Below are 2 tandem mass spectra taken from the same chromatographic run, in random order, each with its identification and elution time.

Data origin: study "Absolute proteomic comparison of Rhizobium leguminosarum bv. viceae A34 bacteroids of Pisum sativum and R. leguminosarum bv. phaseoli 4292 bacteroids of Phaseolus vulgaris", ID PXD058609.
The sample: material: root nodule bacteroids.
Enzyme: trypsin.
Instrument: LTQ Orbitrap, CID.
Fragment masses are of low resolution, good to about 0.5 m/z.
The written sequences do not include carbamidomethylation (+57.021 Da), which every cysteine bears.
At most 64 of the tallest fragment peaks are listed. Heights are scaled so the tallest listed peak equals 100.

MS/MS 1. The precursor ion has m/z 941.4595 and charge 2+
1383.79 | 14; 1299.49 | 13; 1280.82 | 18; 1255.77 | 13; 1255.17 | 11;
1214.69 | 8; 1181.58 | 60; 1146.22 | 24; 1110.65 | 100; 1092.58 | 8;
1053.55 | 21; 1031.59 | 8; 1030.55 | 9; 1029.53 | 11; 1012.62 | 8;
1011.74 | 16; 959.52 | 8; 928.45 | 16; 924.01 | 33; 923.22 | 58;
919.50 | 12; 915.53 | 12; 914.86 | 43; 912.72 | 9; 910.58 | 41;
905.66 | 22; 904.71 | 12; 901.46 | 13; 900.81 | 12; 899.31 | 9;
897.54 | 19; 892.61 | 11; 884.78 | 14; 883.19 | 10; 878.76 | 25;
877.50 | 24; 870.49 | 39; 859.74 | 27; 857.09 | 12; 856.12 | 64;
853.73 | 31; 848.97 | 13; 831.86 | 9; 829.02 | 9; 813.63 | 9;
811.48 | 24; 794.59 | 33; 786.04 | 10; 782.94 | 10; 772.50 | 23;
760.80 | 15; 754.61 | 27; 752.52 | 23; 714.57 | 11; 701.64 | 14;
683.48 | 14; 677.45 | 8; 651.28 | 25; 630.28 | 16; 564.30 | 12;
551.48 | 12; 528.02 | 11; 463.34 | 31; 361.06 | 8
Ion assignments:
* 463.34 = y4
* 564.30 = y5
* 651.28 = y6
* 752.52 = y7
* 853.73 = y8
* 1053.55 = y10
* 1110.65 = y11
* 1181.58 = y12
* 1280.82 = y13
* 701.64 = b8
* 772.50 = b9
* 928.45 = b11
* 1029.53 = b12
* 1092.58 = y11-H2O
* 683.48 = b8-H2O
* 754.61 = b9-H2O
* 811.48 = b10-H2O
* 910.58 = b11-H2O
* 1011.74 = b12-H2O
* 1012.62 = b12-H2O isotope
First choice: ATATDAAVAGVTTTSTDNSK
Confidence in the match: 0.99
Eluted at 43.4 min

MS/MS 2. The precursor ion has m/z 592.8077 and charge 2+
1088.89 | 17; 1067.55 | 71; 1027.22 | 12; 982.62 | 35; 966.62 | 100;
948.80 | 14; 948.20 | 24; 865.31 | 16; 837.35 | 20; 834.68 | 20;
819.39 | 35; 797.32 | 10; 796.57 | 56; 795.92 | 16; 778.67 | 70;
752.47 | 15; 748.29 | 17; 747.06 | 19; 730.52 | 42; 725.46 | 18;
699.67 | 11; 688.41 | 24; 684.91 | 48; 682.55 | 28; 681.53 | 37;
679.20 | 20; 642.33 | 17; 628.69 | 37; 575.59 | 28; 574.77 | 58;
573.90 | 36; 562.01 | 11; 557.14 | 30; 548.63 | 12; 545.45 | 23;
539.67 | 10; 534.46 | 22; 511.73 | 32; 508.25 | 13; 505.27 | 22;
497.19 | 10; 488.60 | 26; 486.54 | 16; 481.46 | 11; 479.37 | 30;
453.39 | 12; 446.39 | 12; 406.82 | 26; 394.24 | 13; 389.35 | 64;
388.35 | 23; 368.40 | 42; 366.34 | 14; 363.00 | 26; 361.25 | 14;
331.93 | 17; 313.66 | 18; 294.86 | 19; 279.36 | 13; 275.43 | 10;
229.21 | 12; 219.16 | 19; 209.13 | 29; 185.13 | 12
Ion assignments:
* 219.16 = y2
* 366.34 = y3
* 497.19 = y4
* 796.57 = y7
* 185.13 = b2
* 389.35 = b4
* 486.54 = b5
* 688.41 = b7
* 819.39 = b8
* 966.62 = b9
* 1067.55 = b10
* 361.25 = a4
First choice: ALGFPTTMFTV
Confidence in the match: 0.99
Eluted at 95.1 min